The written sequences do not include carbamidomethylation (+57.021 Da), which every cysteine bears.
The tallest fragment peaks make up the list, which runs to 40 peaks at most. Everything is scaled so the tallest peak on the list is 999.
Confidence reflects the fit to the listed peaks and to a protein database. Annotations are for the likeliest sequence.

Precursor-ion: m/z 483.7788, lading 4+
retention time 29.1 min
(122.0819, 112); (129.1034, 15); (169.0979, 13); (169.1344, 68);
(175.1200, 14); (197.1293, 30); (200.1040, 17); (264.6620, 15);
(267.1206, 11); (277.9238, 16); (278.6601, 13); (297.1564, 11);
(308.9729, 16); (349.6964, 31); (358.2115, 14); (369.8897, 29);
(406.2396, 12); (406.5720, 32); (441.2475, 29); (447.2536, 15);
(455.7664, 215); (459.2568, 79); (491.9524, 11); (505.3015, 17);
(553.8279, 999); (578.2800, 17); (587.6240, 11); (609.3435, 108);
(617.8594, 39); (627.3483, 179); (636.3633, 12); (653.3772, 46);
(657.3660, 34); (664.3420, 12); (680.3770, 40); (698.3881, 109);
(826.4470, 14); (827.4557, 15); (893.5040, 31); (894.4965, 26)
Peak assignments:
169.0979,internal PA
169.1344,internal PV-CO
175.1200,y1+
197.1293,internal PV
200.1040,internal AQ
278.6601,b5++
297.1564,internal AQP
349.6964,b7++
358.2115,b3+
441.2475,b4-H2O+
447.2536,y8-NH3++
455.7664,y8++
459.2568,b4+
491.9524,y14+++
505.3015,y9++
553.8279,y10++
609.3435,b6-H2O+
617.8594,y11++
627.3483,b6+
653.3772,y12++
657.3660,y6+
680.3770,b7-H2O+
698.3881,b7+
826.4470,b8+
893.5040,y8-NH3+
ID: KTQTPAAQPVPRPVSQAR [firm]
Theoretical neutral mass: 1931.0701 Da
Explained intensity: 86%
Protein match: Parafibromin (CDC73, Q6P1J9)
Location: 331-348

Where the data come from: The sample originates from Homo sapiens. The peptides come from proteins digested with trypsin. Fragmentation mode: HCD.